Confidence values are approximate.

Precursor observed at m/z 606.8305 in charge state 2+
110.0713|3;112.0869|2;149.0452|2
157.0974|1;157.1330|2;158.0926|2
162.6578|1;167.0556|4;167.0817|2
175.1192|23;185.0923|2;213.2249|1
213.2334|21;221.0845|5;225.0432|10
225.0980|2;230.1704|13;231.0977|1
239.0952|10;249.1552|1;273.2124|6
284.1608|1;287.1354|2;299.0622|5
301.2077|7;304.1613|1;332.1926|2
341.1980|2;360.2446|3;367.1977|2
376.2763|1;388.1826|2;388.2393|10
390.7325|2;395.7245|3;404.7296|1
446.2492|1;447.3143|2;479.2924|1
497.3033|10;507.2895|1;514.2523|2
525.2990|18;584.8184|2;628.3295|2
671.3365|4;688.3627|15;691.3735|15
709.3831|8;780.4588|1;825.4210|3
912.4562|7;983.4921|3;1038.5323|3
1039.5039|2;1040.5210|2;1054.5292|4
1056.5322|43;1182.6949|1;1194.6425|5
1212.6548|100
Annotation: 175.1192 (y1 +R), 304.1613 (y2 +E), 688.3627 (y6), 825.4210 (y7 +H), 912.4562 (y8 +S), 301.2077 (b1 +[+229.1629]-A), 388.2393 (b2 +S), 525.2990 (b3 +H), 709.3831 (b5 +PS), 404.7296 (b6^2+ +V), 158.0926 (y1-NH3), 287.1354 (y2-NH3), 388.1826 (y3-NH3), 671.3365 (y6-NH3), 507.2895 (b3-H2O), 691.3735 (b5-H2O), 395.7245 (b6-H2O^2+), 446.2492 (b7-H2O^2+), 273.2124 (a1), 360.2446 (a2), 497.3033 (a3), 1212.6548 (parent), 284.1608 (internal PSV), 514.2523 (internal PSVTE), 110.0713 (immonium H), 112.0869 (immonium R-NH3), 230.1704 (cleaved tag)
Peptide: [+229.1629]-ASHPSVTER
Estimated confidence: very strong, 99%
Chemical formula: C48[13C]4H86N15[15N]O17
Theoretical neutral mass: 1211.6461 Da
Precursor mass error: +0.3 ppm
Matched intensity: 64%
Backbone bonds with an ion: 7 of 8
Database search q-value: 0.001
Species: Homo sapiens
Measured neutral mass: 1211.646 Da

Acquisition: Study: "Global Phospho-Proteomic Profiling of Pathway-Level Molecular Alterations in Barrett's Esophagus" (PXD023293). Species: Homo sapiens. Digestion enzyme: trypsin. The data come from Q Exactive HF-X. Fragment peaks have been charge-reduced to 1+ wherever their charge could be determined.